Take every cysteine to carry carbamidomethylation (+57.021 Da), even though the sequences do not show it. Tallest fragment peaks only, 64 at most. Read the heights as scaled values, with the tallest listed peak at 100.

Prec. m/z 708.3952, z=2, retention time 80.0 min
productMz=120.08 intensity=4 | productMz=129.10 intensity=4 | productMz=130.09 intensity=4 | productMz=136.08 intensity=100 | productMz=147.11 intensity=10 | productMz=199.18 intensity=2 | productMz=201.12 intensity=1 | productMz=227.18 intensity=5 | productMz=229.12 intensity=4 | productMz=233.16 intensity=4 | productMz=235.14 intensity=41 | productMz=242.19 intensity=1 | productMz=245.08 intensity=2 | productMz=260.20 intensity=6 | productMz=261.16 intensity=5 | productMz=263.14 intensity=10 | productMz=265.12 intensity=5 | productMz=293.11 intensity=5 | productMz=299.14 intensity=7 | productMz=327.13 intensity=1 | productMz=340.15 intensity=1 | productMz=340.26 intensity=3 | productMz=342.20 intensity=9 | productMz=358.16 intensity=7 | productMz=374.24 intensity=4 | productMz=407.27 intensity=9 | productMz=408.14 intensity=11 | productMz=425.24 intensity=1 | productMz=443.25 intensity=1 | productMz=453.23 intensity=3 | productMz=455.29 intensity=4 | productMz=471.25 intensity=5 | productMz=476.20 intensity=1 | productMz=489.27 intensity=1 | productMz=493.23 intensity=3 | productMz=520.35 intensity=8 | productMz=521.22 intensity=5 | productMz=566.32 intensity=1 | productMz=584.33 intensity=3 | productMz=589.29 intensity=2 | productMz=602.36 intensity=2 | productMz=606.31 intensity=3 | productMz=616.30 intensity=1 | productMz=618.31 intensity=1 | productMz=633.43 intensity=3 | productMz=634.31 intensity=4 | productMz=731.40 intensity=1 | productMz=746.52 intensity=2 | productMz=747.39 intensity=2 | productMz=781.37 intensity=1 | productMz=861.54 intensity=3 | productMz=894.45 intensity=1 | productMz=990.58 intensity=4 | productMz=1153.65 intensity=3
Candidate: VYYEDLLLFIK
Confidence: confident
Molecular formula: C71H106N12O18
Monoisotopic mass: 1414.7748 Da
Mass error: +0.7 ppm
Matched intensity: 90%
Backbone bonds with an ion: 9 of 10
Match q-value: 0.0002
Protein: DNA-binding response regulator (TDE_0855, Q73PE4)
Precursor neutral mass: 1414.776 Da
Order not fixed by the main ion series: V1-Y2
Peaks accounted for:
147.11  y1
260.20  y2
407.27  y3
520.35  y4
633.43  y5
746.52  y6
861.54  y7
990.58  y8
1153.65  y9
263.14  b2
129.10  y1-H2O
130.09  y1-NH3
242.19  y2-H2O
235.14  a2
199.18  int(LL-CO)
201.12  int(DL-CO)
227.18  int(LL)
229.12  int(DL)
233.16  int(LF-CO)
245.08  int(ED)
261.16  int(LF)
265.12  int(YE-CO)
293.11  int(YE)
299.14  int(YY-CO)
327.13  int(YY)
340.15  int(EDL-H2O)
340.26  int(LLL)
342.20  int(DLL)
358.16  int(EDL)
374.24  int(LLF)
408.14  int(YED)
455.29  int(DLLL)
471.25  int(EDLL)
521.22  int(YEDL)
120.08  imm F
136.08  imm Y

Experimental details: Sample origin: Treponema denticola ATCC 35405. Experimental condition: strain: ATCC 35405. Proteins were digested with trypsin. Recorded on Q Exactive.